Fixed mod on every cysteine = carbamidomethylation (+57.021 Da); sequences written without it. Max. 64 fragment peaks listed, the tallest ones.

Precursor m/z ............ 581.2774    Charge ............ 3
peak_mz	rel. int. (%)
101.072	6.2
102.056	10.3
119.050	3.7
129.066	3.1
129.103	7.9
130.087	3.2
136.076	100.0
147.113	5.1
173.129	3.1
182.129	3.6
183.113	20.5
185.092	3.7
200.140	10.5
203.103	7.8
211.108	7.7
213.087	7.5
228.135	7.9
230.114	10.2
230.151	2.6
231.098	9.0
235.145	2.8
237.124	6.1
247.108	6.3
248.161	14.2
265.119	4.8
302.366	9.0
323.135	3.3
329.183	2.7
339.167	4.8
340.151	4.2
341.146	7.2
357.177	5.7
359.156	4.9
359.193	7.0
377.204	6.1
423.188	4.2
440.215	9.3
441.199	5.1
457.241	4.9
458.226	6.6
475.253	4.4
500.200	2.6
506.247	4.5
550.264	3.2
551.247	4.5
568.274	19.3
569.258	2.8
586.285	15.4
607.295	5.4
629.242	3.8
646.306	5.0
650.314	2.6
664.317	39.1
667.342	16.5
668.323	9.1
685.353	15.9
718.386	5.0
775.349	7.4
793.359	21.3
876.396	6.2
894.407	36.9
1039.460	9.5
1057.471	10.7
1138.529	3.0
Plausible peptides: {"QVETQVYTEGTEETK": "99%"}
Modifications: none
Intensity explained: 85%
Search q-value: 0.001
Precursor neutral mass: 1740.810 Da
Identified fragments:
101.072 a1
102.056 immonium E
129.103 y1-H2O
130.087 y1-NH3
136.076 immonium Y
147.113 y1
200.140 a2
203.103 int(ET-CO)
211.108 b2-NH3
213.087 int(ET-H2O)
228.135 b2
230.114 int(TQ)
230.151 y2-H2O
231.098 int(ET)
237.124 int(YT-CO)
247.108 int(YT-H2O)
248.161 y2
265.119 int(YT)
329.183 a3
339.167 b3-H2O
340.151 b3-NH3
341.146 int(ETQ-H2O)
357.177 b3
359.156 int(ETQ)
359.193 y3-H2O
377.204 y3
440.215 b4-H2O
441.199 b4-NH3
458.226 b4
506.247 y4
568.274 b5-H2O
569.258 b5-NH3
586.285 b5
607.295 y5
646.306 y6-H2O
664.317 y6
667.342 b6-H2O
668.323 b6-NH3
685.353 b6
775.349 y7-H2O
793.359 y7
876.396 y8-H2O
894.407 y8
1039.460 y9-H2O
1057.471 y9
1138.529 y10-H2O

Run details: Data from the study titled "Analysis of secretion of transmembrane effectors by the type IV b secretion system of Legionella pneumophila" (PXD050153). This sample is of Legionella pneumophila origin. Cleavage enzyme: trypsin. Note that the data were acquired on Q Exactive with HCD fragmentation.